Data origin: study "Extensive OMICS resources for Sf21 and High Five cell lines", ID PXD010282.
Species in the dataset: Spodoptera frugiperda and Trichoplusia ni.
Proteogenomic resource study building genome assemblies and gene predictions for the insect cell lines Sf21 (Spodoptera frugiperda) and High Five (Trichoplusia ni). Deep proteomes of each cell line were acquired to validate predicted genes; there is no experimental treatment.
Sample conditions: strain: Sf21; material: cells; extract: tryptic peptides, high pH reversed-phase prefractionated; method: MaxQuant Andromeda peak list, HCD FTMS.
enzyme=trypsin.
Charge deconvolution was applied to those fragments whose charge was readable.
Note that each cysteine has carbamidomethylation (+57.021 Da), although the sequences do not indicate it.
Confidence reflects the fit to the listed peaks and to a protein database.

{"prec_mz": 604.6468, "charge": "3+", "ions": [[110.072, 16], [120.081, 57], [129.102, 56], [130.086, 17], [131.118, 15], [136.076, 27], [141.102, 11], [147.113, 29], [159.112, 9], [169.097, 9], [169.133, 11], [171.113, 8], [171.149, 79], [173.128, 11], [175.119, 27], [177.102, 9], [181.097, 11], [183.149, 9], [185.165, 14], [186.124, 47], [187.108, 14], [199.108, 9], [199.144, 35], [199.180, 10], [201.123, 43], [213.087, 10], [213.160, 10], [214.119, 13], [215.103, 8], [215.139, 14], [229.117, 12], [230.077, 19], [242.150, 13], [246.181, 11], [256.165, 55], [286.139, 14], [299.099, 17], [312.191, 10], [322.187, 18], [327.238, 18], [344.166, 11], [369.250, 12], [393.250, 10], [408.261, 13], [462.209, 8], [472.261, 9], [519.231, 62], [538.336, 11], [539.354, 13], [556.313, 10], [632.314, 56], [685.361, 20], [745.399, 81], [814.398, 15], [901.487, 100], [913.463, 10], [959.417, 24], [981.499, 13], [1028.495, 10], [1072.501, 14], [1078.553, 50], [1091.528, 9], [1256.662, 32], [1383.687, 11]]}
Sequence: NVKPVM[Oxidation]VDVEEYFVK 0.99
Modified residues: oxidation on M6 | Formula: C83H130N18O25S | Calculated monoisotopic mass: 1810.9175 Da | Error: +0.6 ppm | Cleavages seen: 9 of 14 | Measured neutral mass: 1810.919 Da | Stretches of unproven order: N1-V2, K3-V5, M6-V7
Interpreted peaks: y1 147.113 | y2 246.181 | y3 393.250 | y4 556.313 | y6 814.398 | y7 913.463 | y8 1028.495 | b2 214.119 | b5 538.336 | y1-H2O 129.102 | y1-NH3 130.086 | b9-NH3 981.499 | a2 186.124 | internal PVM[Oxidation] 344.166 | internal KPVM[Oxidation] 472.261 | imm(F) 120.081 | imm(Y) 136.076